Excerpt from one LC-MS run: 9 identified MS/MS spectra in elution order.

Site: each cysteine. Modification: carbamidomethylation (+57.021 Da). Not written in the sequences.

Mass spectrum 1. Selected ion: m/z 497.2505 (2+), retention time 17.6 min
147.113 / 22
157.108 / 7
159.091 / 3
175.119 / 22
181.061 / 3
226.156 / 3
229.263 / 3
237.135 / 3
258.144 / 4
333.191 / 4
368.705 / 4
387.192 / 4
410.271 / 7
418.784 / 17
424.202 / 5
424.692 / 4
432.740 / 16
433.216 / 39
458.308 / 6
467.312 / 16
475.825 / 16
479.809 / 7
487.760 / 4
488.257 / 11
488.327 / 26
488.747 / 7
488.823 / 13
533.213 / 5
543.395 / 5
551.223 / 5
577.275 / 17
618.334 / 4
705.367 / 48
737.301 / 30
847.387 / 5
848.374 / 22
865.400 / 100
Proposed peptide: KCSERWK (probable)
Intensity explained: 43%
Peaks accounted for:
* 147.113 = y1
* 159.091 = imm W
* 333.191 = y2
* 424.202 = b6++
* 424.692 = y6-NH3++
* 533.213 = int. CSER
* 618.334 = y4
* 705.367 = y5
* 847.387 = b6
* 848.374 = y6-NH3
* 865.400 = y6

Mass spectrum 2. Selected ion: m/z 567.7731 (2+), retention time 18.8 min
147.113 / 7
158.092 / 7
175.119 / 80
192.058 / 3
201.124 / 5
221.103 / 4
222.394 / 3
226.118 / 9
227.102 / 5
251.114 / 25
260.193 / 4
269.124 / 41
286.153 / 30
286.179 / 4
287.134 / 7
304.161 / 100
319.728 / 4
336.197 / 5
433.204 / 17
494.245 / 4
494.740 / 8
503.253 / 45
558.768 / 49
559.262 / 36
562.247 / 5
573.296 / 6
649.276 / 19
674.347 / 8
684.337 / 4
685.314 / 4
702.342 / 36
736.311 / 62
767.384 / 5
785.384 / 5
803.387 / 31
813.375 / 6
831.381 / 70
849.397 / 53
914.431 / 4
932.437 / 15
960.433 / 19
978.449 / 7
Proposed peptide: ERISSEEER (confident)
Intensity explained: 89%
Peaks accounted for:
* 158.092 = y1-NH3
* 175.119 = y1
* 201.124 = int. IS
* 269.124 = b2-NH3
* 286.153 = b2
* 287.134 = y2-NH3
* 304.161 = y2
* 433.204 = y3
* 494.245 = y8-H2O++
* 494.740 = y8-NH3++
* 503.253 = y8++
* 558.768 = precursor-H2O++
* 559.262 = precursor-NH3++
* 562.247 = y4
* 573.296 = b5
* 649.276 = y5
* 674.347 = a6
* 684.337 = b6-H2O
* 685.314 = b6-NH3
* 702.342 = b6
* 736.311 = y6
* 803.387 = a7
* 813.375 = b7-H2O
* 831.381 = b7
* 849.397 = y7
* 932.437 = a8
* 960.433 = b8

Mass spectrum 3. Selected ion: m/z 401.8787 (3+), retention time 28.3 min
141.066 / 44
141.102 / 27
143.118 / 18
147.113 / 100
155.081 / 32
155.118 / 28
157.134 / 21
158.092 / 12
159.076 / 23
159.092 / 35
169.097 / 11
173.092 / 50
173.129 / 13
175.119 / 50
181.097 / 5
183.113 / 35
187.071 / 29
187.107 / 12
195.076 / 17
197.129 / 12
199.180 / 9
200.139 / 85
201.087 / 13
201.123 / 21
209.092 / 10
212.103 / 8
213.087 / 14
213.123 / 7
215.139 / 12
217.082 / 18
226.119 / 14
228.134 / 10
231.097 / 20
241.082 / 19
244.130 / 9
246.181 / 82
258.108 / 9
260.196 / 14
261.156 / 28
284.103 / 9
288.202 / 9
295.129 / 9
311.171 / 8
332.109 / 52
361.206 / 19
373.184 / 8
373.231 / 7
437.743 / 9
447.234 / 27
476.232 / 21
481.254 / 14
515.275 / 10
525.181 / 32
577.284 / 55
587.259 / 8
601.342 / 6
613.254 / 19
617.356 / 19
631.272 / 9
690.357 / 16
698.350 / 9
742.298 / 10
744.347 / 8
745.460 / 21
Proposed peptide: AEEESERLLK (probable)
Intensity explained: 15%
Peaks accounted for:
* 147.113 = y1
* 173.092 = a2
* 201.087 = b2
* 260.196 = y2
* 373.231 = y6++
* 745.460 = y6

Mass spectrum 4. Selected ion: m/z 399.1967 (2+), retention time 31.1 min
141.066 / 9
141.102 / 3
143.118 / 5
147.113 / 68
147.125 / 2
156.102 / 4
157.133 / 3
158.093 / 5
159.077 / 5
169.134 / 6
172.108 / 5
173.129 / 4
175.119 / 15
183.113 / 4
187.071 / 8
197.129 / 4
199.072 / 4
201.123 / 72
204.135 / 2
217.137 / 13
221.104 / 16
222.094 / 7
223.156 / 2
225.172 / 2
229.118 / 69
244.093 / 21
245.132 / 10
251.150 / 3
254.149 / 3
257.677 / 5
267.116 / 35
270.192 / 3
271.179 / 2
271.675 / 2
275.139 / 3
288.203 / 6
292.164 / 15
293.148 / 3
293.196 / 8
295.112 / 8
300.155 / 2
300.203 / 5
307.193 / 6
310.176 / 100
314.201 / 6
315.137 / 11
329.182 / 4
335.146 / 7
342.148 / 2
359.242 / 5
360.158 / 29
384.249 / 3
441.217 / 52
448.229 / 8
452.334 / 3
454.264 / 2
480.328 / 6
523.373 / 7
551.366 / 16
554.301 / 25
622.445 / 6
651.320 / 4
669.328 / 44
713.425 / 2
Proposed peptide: GADIMYK (confident)
Intensity explained: 44%
Peaks accounted for:
* 147.113 = y1
* 244.093 = b3
* 292.164 = y2-H2O
* 293.148 = y2-NH3
* 300.155 = int. ADI
* 310.176 = y2
* 360.158 = int. DIM
* 441.217 = y3
* 554.301 = y4
* 651.320 = y5-H2O
* 669.328 = y5

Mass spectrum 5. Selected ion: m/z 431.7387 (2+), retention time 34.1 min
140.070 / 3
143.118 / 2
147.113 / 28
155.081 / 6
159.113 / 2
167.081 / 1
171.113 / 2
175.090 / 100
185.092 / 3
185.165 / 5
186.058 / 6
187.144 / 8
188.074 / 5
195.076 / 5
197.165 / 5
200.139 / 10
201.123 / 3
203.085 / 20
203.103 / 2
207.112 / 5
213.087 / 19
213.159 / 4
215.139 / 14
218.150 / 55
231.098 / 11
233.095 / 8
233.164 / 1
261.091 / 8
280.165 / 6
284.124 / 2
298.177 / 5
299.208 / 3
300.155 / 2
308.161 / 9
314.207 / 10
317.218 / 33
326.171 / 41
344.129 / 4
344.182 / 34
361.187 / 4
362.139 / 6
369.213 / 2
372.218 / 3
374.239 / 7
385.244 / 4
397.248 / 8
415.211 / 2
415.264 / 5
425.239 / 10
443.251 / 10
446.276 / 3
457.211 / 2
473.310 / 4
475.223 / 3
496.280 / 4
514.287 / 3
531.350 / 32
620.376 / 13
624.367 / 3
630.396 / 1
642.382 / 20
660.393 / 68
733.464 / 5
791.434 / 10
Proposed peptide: AMETLVAK (confident)
Intensity explained: 80%
Peaks accounted for:
* 143.118 = int. VA-CO
* 147.113 = y1
* 171.113 = int. VA
* 175.090 = a2
* 185.165 = int. LV-CO
* 187.144 = int. TL-CO
* 200.139 = y2-H2O
* 201.123 = y2-NH3
* 203.085 = b2
* 203.103 = int. ET-CO
* 213.087 = int. ET-H2O
* 213.159 = int. LV
* 215.139 = int. TL
* 218.150 = y2
* 231.098 = int. ET
* 233.095 = int. ME-CO
* 261.091 = int. ME
* 299.208 = y3-H2O
* 314.207 = int. TLV
* 317.218 = y3
* 326.171 = int. ETL-H2O
* 344.129 = int. MET-H2O
* 344.182 = int. ETL
* 362.139 = int. MET
* 385.244 = int. TLVA
* 443.251 = int. ETLV
* 475.223 = int. METL
* 531.350 = y5
* 642.382 = y6-H2O
* 660.393 = y6
* 791.434 = y7

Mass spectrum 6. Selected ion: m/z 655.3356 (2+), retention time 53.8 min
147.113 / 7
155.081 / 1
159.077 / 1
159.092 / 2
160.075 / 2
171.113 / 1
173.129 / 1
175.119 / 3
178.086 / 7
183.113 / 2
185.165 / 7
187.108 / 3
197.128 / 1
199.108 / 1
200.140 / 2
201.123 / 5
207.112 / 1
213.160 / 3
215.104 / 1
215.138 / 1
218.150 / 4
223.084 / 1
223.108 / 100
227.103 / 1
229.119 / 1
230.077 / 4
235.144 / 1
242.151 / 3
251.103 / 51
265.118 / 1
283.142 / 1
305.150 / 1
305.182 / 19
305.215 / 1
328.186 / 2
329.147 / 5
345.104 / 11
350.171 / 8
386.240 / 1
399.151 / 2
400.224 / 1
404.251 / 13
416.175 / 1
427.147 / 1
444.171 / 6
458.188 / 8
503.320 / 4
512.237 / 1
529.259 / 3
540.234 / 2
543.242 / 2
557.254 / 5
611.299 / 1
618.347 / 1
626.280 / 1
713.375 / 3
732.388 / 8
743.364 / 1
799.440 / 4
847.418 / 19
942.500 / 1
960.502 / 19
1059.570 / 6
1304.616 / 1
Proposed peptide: SYVLDNDVVSAK (confident)
Intensity explained: 83%
Peaks accounted for:
* 147.113 = y1
* 159.077 = int. SA
* 185.165 = int. VL-CO
* 187.108 = int. VS
* 200.140 = y2-H2O
* 201.123 = y2-NH3
* 213.160 = int. VL
* 215.104 = int. DV
* 218.150 = y2
* 223.108 = a2
* 229.119 = int. LD
* 230.077 = int. DN
* 251.103 = b2
* 305.182 = y3
* 328.186 = int. VLD
* 329.147 = int. NDV
* 345.104 = int. DND
* 350.171 = b3
* 386.240 = y4-H2O
* 404.251 = y4
* 444.171 = int. DNDV
* 458.188 = int. LDND
* 503.320 = y5
* 618.347 = y6
* 732.388 = y7
* 847.418 = y8
* 960.502 = y9
* 1059.570 = y10

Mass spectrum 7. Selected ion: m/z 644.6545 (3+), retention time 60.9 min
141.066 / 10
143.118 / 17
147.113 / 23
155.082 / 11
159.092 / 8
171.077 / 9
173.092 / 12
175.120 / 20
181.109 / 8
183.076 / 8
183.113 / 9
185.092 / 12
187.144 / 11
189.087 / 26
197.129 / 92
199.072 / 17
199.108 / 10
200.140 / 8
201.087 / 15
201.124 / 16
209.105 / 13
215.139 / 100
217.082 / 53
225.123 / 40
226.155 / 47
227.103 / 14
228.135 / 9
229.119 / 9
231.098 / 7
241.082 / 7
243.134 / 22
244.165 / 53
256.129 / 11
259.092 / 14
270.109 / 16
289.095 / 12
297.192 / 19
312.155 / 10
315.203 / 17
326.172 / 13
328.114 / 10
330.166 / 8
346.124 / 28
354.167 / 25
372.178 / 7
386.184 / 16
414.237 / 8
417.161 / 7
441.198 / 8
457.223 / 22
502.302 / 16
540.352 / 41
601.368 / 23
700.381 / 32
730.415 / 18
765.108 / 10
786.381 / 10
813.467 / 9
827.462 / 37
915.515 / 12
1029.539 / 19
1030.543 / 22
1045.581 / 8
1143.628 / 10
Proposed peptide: TTAVCQVTDEPEVVVER (probable)
Intensity explained: 12%
Peaks accounted for:
* 175.120 = y1
* 185.092 = b2-H2O
* 256.129 = b3-H2O
* 414.237 = y7++
* 502.302 = y4
* 601.368 = y5
* 730.415 = y6
* 827.462 = y7
Probable second peptide in the scan: ELEASEELDTICPKAPK, charge 3, m/z 643.99; its peaks: y1 147.113, b2 243.134, y2 244.165, y3 315.203, b3 372.178, y5 540.352, y6 700.381, y7 813.467, y9 1029.539

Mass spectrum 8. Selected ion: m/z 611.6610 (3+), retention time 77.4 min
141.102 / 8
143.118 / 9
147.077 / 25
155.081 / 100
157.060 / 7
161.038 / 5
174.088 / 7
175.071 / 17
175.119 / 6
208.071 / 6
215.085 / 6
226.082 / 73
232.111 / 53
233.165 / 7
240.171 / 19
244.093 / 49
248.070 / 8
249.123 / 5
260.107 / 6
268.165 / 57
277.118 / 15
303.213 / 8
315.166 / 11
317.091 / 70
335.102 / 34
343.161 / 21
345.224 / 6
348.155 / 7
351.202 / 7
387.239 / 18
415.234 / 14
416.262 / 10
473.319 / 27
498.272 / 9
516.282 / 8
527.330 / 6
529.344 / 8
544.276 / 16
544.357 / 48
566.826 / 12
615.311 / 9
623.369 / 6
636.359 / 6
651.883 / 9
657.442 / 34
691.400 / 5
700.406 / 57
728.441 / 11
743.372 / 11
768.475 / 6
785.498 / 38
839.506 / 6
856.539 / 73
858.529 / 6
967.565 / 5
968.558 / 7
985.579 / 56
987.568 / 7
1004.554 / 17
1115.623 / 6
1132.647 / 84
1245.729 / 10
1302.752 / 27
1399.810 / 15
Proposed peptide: SSCVPGIFEAQIAGLRK (confident)
Intensity explained: 74%
Peaks accounted for:
* 147.077 = a2
* 155.081 = int. PG
* 157.060 = b2-H2O
* 175.071 = b2
* 232.111 = int. CV-CO
* 248.070 = int. SC
* 249.123 = int. FE-CO
* 260.107 = int. CV
* 268.165 = int. PGI
* 277.118 = int. FE
* 303.213 = y2
* 317.091 = b3-H2O
* 335.102 = b3
* 348.155 = int. FEA
* 415.234 = int. PGIF
* 473.319 = y4
* 527.330 = y5-NH3
* 544.276 = int. PGIFE
* 544.357 = y5
* 566.826 = y10++
* 615.311 = int. PGIFEA
* 623.369 = y11++
* 651.883 = y12++
* 657.442 = y6
* 691.400 = y13-H2O++
* 700.406 = y13++
* 768.475 = y7-NH3
* 785.498 = y7
* 839.506 = y8-NH3
* 856.539 = y8
* 967.565 = y9-H2O
* 968.558 = y9-NH3
* 985.579 = y9
* 1115.623 = y10-NH3
* 1132.647 = y10
* 1245.729 = y11
* 1302.752 = y12
* 1399.810 = y13

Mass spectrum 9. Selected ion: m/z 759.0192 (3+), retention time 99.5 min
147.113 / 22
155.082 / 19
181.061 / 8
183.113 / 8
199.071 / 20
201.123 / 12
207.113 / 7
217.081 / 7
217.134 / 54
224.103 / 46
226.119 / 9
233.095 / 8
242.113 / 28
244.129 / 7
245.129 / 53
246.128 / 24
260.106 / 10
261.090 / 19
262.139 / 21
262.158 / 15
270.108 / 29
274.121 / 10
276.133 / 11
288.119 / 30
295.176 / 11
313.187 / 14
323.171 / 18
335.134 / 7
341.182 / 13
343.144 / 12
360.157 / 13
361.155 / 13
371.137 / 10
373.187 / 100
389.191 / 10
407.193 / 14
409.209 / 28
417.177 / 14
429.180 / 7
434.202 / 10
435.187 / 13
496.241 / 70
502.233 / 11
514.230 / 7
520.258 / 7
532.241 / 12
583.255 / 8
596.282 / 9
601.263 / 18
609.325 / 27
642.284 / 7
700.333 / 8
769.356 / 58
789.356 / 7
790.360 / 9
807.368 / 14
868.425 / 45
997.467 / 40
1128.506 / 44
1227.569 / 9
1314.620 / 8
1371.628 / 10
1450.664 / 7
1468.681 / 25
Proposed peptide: ESAFPFQPGSVMEVCISFDK (confident)
Intensity explained: 87%
Peaks accounted for:
* 147.113 = y1
* 155.082 = int. PG
* 183.113 = int. IS-H2O
* 199.071 = b2-H2O
* 201.123 = int. IS
* 217.081 = b2
* 217.134 = int. FP-CO
* 224.103 = int. PGS-H2O
* 226.119 = int. QP
* 233.095 = int. ME-CO
* 242.113 = int. PGS
* 244.129 = y2-H2O
* 245.129 = int. FP
* 246.128 = int. CI-CO
* 260.106 = int. VC
* 261.090 = int. ME
* 262.139 = y2
* 270.108 = b3-H2O
* 274.121 = int. CI
* 276.133 = int. FQ
* 288.119 = b3
* 341.182 = int. PGSV
* 343.144 = int. CIS-H2O
* 360.157 = int. VME
* 361.155 = int. CIS
* 373.187 = int. PFQ
* 407.193 = a4
* 409.209 = y3
* 417.177 = b4-H2O
* 435.187 = b4
* 496.241 = y4
* 502.233 = int. EVCI
* 514.230 = b5-H2O
* 520.258 = int. FPFQ
* 532.241 = b5
* 601.263 = int. PGSVME
* 609.325 = y5
* 769.356 = y6
* 789.356 = b7-H2O
* 790.360 = y14-NH3++
* 807.368 = b7
* 868.425 = y7
* 997.467 = y8
* 1128.506 = y9
* 1227.569 = y10
* 1371.628 = y12
* 1450.664 = y13-H2O
* 1468.681 = y13

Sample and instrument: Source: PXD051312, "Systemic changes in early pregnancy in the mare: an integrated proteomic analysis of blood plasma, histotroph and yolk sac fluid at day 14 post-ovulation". The sample analysed here came from Equus caballus. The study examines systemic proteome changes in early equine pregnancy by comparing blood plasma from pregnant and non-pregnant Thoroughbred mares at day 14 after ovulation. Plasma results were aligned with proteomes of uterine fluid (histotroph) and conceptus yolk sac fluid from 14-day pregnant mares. The enzyme used for digestion was trypsin. Fragmentation = HCD.